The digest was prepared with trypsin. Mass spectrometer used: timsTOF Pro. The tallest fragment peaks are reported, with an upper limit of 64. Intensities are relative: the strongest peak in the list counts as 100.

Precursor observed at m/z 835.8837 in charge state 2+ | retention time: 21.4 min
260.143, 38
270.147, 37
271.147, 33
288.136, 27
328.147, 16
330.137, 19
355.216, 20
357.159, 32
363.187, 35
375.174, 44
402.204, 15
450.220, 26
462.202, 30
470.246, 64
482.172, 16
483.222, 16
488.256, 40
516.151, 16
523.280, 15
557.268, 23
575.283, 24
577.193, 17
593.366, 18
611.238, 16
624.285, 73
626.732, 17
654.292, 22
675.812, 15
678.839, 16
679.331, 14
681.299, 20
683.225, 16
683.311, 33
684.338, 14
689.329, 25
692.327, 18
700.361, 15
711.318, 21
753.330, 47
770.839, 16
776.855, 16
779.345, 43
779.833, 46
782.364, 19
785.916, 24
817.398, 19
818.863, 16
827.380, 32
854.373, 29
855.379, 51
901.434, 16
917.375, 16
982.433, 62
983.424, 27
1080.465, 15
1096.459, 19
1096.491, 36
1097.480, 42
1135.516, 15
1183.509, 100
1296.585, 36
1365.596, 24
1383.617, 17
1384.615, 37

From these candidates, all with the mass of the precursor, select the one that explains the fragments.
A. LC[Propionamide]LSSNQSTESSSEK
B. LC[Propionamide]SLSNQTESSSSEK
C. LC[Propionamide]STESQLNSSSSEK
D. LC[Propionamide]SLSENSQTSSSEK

B, that is, LC[Propionamide]SLSNQTESSSSEK. Counting the matched b and y ions gives 14 for A, 18 for B, 9 for C and 12 for D.

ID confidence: confident, 99%
Identified fragments: 260.143 [a2]; 288.136 [b2]; 357.159 [b3-18]; 363.187 [y3]; 375.174 [b3]; 450.220 [y4]; 462.202 [internal-C[Propionamide]SLS]; 470.246 [b4-18]; 488.256 [b4]; 557.268 [b5-18]; 575.283 [b5]; 624.285 [y6]; 683.311 [y13-18^2]; 689.329 [b6]; 692.327 [y13^2]; 753.330 [y7]; 770.839 [y14-17^2]; 779.345 [y14^2]; 817.398 [b7]; 827.380 [p-17^2]; 854.373 [y8]; 982.433 [y9]; 1096.491 [y10]; 1183.509 [y11]; 1296.585 [y12]; 1365.596 [y13-18]; 1383.617 [y13]